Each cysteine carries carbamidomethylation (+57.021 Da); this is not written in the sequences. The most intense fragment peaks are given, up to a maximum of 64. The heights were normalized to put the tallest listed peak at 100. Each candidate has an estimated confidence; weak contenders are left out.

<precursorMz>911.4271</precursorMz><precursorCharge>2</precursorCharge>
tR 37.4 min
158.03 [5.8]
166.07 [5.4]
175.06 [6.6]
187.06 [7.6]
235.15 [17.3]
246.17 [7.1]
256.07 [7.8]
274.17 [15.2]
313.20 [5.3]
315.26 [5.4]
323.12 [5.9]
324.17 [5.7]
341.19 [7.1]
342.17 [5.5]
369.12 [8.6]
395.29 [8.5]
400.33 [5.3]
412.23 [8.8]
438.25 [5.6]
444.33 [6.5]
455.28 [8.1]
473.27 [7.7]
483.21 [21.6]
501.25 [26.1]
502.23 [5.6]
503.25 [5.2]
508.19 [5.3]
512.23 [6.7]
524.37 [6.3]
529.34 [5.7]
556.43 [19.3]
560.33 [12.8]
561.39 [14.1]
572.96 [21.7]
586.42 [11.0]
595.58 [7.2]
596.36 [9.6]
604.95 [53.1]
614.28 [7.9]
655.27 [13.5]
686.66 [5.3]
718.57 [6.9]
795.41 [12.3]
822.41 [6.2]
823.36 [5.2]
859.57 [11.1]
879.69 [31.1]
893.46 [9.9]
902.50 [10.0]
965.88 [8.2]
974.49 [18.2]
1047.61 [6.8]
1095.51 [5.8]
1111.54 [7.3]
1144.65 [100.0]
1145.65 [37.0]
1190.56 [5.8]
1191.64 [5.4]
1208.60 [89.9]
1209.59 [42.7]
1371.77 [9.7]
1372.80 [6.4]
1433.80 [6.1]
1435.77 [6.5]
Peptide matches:
#1 DASLGGIPHDTYAM(+15.99)TTR (prob. 0.99)
Mods: oxidation on M14 | Chemical formula: C76H120N22O28S | Matched intensity: 49% | Cleavages seen: 11 of 16 | Measured neutral mass: 1820.840 Da
Marked peaks:
  175.06 y1
  187.06 b2
  246.17 a3
  256.07 b3-18
  274.17 b3
  369.12 b4-18
  444.33 b5
  473.27 a6
  483.21 b6-18
  501.25 b6
  502.23 b6 isotope
  524.37 y4
  556.43 y9^2+
  586.42 a7
  596.36 b7-18
  604.95 y10^2+
  614.28 b7
  718.57 y13^2+
  859.57 y7
  902.50 p-18^2+
  974.49 y8
  1111.54 y9
  1190.56 y10-18
  1208.60 y10
  1209.59 y10 isotope
  1435.77 y13

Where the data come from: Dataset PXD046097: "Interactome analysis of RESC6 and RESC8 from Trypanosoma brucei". Species: Trypanosoma brucei. Proteins were cut into peptides with trypsin. The instrument in this experiment was Orbitrap Fusion Lumos; ions were fragmented by HCD. Low-resolution MS/MS; allow 0.5 m/z on fragment masses.